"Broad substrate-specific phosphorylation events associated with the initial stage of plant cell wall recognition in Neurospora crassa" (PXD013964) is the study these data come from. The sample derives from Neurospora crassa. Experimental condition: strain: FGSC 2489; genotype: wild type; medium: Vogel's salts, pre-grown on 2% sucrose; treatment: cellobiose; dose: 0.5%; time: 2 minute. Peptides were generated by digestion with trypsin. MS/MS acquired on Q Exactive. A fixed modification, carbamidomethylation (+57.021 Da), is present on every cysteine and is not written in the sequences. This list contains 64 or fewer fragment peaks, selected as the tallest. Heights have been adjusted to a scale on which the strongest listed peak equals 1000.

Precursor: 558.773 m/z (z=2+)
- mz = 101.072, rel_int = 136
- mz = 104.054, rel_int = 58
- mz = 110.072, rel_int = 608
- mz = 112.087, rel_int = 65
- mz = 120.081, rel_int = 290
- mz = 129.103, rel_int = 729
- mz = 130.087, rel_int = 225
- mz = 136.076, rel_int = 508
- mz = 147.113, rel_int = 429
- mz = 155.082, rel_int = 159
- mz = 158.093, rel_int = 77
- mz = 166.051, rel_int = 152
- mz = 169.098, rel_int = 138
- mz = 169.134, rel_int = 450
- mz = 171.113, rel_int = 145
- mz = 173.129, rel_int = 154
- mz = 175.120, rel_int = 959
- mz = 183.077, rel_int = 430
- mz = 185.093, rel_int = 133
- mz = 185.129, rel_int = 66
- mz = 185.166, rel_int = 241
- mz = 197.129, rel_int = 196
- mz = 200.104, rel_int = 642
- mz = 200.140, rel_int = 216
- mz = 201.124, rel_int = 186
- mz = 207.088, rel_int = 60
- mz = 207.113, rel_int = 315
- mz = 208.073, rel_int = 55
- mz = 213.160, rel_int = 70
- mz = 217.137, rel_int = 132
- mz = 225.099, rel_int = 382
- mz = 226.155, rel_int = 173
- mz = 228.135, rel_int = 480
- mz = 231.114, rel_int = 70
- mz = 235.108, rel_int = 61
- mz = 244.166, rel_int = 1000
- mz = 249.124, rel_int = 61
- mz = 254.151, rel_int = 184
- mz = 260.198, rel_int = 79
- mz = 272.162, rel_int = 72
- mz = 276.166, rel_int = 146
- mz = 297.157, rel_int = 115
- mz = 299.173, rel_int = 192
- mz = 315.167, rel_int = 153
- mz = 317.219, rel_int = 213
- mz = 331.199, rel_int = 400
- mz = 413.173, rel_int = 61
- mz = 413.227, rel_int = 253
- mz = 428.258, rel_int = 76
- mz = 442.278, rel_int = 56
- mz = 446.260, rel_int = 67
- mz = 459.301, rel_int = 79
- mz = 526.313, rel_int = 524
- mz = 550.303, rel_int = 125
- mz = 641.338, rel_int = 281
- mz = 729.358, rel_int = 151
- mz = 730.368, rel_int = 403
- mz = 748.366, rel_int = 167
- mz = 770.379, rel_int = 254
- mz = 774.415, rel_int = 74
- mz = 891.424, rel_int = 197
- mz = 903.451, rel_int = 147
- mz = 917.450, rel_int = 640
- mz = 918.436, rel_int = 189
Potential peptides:
  AQFEDLHTR - near certain, 99%
Modifications: none
Theoretical neutral mass: 1115.5360 Da
Matched intensity: 34%
Bonds covered: 7 of 8
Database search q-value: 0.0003
Protein: L-type lectin-like domain-containing protein (NCU00162, Q7RXP6)
Position in protein: 294-302
Organism: Neurospora crassa
Stretches of unproven order: A1-Q2
Interpreted peaks: 175.120 [y1], 276.166 [y2], 413.227 [y3], 526.313 [y4], 641.338 [y5], 770.379 [y6], 917.450 [y7], 200.104 [b2], 158.093 [y1-NH3], 183.077 [b2-NH3], 101.072 [Imm-Q], 110.072 [Imm-H], 112.087 [Imm-R-NH3], 120.081 [Imm-F]